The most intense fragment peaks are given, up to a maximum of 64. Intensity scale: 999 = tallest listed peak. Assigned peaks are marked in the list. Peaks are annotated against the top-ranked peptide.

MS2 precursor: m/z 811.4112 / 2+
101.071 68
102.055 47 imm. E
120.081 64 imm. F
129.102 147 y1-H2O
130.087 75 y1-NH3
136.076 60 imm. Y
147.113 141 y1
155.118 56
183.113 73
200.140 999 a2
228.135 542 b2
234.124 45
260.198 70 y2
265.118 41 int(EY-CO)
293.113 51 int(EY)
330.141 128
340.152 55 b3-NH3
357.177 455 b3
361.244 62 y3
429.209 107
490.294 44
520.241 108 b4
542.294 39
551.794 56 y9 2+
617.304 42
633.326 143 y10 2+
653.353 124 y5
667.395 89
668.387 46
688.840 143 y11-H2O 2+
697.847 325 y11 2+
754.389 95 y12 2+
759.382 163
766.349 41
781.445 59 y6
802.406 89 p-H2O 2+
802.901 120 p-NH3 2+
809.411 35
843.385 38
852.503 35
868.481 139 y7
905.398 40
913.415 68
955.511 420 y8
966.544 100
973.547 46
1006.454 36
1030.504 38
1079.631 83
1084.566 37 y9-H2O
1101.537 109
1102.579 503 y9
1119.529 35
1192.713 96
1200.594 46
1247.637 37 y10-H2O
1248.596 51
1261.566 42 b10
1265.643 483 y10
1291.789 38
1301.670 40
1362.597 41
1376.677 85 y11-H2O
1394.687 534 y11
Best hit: NIEYFSSKYETLK
Match confidence: 99%
Modified residues: none; Elemental formula: C75H112N16O24; Calculated mass: 1620.8035 Da; Backbone bonds with an ion: 11 of 12; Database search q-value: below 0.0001; Organism: Cellulophaga lytica; Observed mass: 1620.808 Da; Order not shown by the fragments: Y9-E10

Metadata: The study's record names Cellulophaga lytica and Pseudosulfitobacter pseudonitzschiae. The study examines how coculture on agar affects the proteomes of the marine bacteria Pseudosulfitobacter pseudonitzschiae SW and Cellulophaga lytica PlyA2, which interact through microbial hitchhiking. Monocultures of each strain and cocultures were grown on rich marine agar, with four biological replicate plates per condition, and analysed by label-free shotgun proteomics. The sample: material: cells from agar colonies; medium: RMAR agar (1.2% agar). Digestion enzyme: trypsin. Fragmentation by HCD; spectra measured on Orbitrap Exploris 480.